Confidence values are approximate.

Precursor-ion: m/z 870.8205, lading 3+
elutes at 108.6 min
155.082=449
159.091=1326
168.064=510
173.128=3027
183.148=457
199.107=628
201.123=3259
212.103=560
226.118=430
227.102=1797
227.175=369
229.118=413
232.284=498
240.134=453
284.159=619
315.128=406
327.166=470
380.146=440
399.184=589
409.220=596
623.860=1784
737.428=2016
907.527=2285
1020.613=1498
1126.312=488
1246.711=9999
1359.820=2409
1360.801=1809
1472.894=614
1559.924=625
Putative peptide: LSISGTYDLTSILPELGITKVFSR
Estimated probability: 0.90
Lower-ranked matches: none
Modified residues: none
Elemental formula: C119H196N28O37
Monoisotopic mass: 2609.4316 Da
Explained intensity: 78%
Backbone bonds with an ion: 9 of 23
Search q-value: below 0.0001
Stretches of unproven order: L1-S2, I3-T10, P14-E15, G17-I18, T19-V21, F22-R24
Peak identities: a2 (173.128), int PE-28 (199.107), b2 (201.123), int PE (227.102), int IL (227.175), int DL (229.118), int TYD (380.146), y3 (409.220), y11^2+ (623.860), y6 (737.428), y8 (907.527), y9 (1020.613), y11 (1246.711), y12 (1359.820), y13 (1472.894), y14 (1559.924)

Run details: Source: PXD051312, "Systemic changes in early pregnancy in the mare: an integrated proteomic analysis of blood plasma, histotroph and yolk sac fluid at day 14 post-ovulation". Sample species: Equus caballus. Plasma lysed in Na2CO3 with inhibitors, sonicated, urea/thiourea denatured, reduced (DTT), alkylated (iodoacetamide), Lys-C/trypsin digested, lipids precipitated with formic acid, desalted; processed in batches of 12; LC-MS/MS on Orbitrap (Exactive Plus / Exploris 480). Digestion: trypsin. The fragments were produced by HCD.